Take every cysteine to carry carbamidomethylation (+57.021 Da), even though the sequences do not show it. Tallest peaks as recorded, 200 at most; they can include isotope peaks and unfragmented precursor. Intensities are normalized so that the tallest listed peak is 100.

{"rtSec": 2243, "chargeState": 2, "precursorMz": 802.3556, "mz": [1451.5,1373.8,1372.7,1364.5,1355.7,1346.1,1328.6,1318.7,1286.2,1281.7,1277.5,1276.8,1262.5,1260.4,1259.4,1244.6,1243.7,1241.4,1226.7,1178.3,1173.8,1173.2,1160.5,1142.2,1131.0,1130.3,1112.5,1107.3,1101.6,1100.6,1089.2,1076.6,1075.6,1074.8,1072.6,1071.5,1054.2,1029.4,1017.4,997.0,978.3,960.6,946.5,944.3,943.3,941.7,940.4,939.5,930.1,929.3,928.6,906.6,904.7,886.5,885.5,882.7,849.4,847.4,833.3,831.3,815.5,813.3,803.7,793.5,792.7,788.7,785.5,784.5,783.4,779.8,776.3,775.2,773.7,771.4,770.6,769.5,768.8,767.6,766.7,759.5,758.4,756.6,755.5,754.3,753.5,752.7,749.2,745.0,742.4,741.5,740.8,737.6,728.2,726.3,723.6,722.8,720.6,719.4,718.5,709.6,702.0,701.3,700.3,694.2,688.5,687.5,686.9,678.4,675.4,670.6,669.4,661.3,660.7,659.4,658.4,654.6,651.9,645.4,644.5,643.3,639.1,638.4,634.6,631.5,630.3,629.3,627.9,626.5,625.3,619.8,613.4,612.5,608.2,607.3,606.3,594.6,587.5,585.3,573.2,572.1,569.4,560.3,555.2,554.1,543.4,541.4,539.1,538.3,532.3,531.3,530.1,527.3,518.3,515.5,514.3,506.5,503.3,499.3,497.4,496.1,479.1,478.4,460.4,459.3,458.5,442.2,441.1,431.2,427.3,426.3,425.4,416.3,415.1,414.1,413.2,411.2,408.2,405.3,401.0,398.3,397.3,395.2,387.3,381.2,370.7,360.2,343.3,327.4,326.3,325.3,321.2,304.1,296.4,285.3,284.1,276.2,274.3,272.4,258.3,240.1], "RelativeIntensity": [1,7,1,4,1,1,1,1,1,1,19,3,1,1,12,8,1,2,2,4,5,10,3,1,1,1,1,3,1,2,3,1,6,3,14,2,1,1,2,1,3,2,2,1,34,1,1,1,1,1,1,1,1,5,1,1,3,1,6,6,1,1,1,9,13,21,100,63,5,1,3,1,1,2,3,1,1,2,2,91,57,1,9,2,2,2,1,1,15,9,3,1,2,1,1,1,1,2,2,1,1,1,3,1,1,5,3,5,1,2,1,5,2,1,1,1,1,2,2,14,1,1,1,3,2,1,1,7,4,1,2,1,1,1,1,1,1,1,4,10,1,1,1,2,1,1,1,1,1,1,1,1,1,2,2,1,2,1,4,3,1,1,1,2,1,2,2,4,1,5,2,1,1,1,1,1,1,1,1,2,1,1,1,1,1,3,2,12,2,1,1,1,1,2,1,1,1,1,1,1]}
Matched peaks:
327.4 → y3
426.3 → y4
497.4 → y5
626.5 → y6
755.5 → y7
886.5 → y8
943.3 → y9
1072.6 → y10
1173.8 → y11
1244.6 → y12
1373.8 → y13
687.5 → y13^2
360.2 → b3
431.2 → b4
661.3 → b6
849.4 → b8
978.3 → b9
1107.3 → b10
1277.5 → b12
1364.5 → b13
1226.7 → y12-H2O
514.3 → b5-H2O
643.3 → b6-H2O
700.3 → b7-H2O
831.3 → b8-H2O
1160.5 → b11-H2O
1259.4 → b12-H2O
427.3 → y4 M+1
701.3 → b7-H2O M+1
756.6 → y7 M+1
944.3 → y9 M+1
1260.4 → b12-H2O M+1
Suggested sequence: TEEATEGMEEAVSSK(+6.02) (99%)
Elemental formula: C57[13C]6H104N16O30S
Matched intensity: 25%
From protein: Nucleolar RNA helicase 2 (Ddx21, Q9JIK5)
Organism: Mus musculus
Order not shown by the fragments: T1-E2, S14-K15

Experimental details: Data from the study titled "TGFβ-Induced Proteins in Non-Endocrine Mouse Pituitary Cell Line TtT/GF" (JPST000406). The sample was prepared from Mus musculus. The sample: strain: TtT/GF; material: cultured cells; silac mix: vehicle (light) and TGFβ (heavy); fraction: fraction 1. Protease for the digest: trypsin. The data come from LTQ Orbitrap. Fragment masses are of low resolution, good to about 0.5 m/z.